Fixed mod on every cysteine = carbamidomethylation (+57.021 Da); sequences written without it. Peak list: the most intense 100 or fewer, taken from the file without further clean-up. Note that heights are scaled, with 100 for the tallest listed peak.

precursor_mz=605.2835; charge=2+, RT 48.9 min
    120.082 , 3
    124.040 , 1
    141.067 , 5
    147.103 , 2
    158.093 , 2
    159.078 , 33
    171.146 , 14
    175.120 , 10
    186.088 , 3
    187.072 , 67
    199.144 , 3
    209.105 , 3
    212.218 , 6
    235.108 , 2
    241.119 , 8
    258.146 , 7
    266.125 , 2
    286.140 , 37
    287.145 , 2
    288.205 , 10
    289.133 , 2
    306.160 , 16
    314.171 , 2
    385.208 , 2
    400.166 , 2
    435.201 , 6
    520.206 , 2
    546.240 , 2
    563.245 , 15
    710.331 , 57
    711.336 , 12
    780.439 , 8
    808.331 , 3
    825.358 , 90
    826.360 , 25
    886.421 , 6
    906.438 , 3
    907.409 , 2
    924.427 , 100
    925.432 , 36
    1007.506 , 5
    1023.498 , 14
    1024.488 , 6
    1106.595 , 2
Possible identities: {"DAVVDFQEMR": "confident"}
PTMs: none; Molecular formula: C51H80N14O18S; Monoisotopic mass: 1208.5496 Da; Precursor mass error: +2.4 ppm; Share of listed intensity explained: 84%; Cleavages seen: 7 of 9; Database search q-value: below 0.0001; Protein match: 3-mercaptopyruvate sulfurtransferase (BruAb1_1060, Q57D76); Protein's organism: Brucella abortus; Precursor neutral mass: 1208.552 Da
Interpreted peaks: 120.082 = imm. F, 158.093 = y1-NH3, 159.078 = a2, 175.120 = y1, 187.072 = b2, 199.144 = int VV, 258.146 = a3, 286.140 = b3, 287.145 = b3 iso1, 289.133 = y2-NH3, 306.160 = y2, 314.171 = int VVD, 385.208 = b4, 435.201 = y3, 520.206 = int DFQE, 546.240 = y4-NH3, 710.331 = y5, 711.336 = y5 iso1, 808.331 = y6-NH3, 825.358 = y6, 826.360 = y6 iso1, 907.409 = y7-NH3, 924.427 = y7, 925.432 = y7 iso1, 1023.498 = y8

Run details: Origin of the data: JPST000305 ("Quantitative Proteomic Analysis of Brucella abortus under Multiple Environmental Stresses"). The material is from Brucella abortus. Sample conditions: strain: 104-M; material: cells. The digesting enzyme was trypsin. The data come from Q Exactive.